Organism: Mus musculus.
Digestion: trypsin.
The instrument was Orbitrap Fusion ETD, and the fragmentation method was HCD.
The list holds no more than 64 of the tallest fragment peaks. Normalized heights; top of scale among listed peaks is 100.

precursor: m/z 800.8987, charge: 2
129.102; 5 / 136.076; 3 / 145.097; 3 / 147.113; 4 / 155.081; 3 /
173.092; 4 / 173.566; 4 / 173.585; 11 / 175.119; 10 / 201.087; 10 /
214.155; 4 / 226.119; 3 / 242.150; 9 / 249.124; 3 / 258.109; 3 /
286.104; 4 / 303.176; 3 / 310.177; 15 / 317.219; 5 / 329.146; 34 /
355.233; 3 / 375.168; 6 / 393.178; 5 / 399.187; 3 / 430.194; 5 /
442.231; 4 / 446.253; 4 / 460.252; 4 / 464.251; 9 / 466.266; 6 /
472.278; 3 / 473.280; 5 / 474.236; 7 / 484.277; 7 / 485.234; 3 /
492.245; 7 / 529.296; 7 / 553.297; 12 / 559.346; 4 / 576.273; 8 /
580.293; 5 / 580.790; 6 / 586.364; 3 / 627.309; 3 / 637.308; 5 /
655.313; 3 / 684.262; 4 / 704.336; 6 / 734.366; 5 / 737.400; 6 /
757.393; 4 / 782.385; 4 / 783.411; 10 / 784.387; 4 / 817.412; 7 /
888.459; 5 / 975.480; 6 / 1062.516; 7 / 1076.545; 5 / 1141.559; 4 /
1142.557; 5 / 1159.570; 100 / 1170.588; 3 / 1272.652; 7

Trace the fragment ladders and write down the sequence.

The neutral mass of the precursor (m/z 800.8987, 2+) is 1599.783 Da.

The y-ion series, read from the C-terminus, with a start of 19.018 (water plus a proton):
y1 175.119: +156.101 = R
y2 303.176: +128.057 = Q
y ion 576.273: +273.097 = a gap, perhaps S + W
y ion 704.336: +128.063 = Q
y ion 817.412: +113.076 = L/I
y ion 888.459: +71.047 = A
y ion 975.480: +87.021 = S
y ion 1062.516: +87.036 = S
y ion 1159.570: +97.054 = P
y ion 1272.652: +113.082 = L/I
From the last y ion up to MH+: 328.14 = a gap (residues unknown)

b series read N-terminus first; origin at a proton (1.007):
b2 201.087: +200.080 = a gap, perhaps A + E
b3 329.146: +128.059 = Q
b4 442.231: +113.085 = L/I
b ion 784.387: +342.156 = a gap (residues unknown)

From these steps alone: [200.080]QLPSSALQ[273.097]QR. I and L are not distinguished.

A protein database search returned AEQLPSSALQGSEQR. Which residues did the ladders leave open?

AE weighs 200.080, for the gap of 200.080.
GSE weighs 273.096, for the gap of 273.097.
Peptide mass: 1599.785 Da (calculated).

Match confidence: firm, 99%
Fragment annotation: 1159.570 y_11, 329.146 b_3, 201.087 b_2, 175.119 y_1, 242.150 int QL, 576.273 y_5, 1272.652 y_12, 817.412 y_7, 1062.516 y_10, 704.336 y_6, 975.480 y_9, 580.790 y_11++ iso1, 580.293 y_11++, 1142.557 y_11-NH3, 888.459 y_8, 442.231 b_4, 784.387 b_8, 173.092 a_2, 214.155 int QL-CO, 1141.559 y_11-H2O, 258.109 int EQ, 303.176 y_2